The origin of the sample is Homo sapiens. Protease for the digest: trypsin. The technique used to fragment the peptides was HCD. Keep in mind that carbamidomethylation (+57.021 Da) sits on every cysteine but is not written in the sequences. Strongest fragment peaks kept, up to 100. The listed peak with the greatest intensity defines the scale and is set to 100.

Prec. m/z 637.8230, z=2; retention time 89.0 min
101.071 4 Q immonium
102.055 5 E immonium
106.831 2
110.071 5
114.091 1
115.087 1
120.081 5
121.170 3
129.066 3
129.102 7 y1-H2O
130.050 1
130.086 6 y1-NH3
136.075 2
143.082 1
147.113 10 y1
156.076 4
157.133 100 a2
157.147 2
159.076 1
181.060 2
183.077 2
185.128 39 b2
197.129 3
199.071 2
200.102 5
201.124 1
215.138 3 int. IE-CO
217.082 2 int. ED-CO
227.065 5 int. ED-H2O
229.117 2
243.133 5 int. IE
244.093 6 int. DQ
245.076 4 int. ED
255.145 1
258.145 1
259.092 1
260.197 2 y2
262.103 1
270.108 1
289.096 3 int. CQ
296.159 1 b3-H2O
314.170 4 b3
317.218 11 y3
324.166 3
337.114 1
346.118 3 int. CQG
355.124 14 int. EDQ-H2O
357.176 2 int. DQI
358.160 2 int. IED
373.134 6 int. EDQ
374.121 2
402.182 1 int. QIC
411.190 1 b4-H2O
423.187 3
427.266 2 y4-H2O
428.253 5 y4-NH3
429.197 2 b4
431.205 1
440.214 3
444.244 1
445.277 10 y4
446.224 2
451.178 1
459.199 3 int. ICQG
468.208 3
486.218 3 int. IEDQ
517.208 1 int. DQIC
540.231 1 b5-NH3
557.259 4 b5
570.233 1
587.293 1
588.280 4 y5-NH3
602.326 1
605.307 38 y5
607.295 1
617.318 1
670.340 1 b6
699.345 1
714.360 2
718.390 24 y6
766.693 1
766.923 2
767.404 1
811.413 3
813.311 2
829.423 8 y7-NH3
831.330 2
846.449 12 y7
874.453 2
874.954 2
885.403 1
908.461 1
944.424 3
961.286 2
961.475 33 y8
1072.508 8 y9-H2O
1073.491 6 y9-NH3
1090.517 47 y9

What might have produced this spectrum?
AIEDQICQGLK, 0.99

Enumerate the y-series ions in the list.
y1, y2, y3, y4, y5, y6, y7, y8 and y9.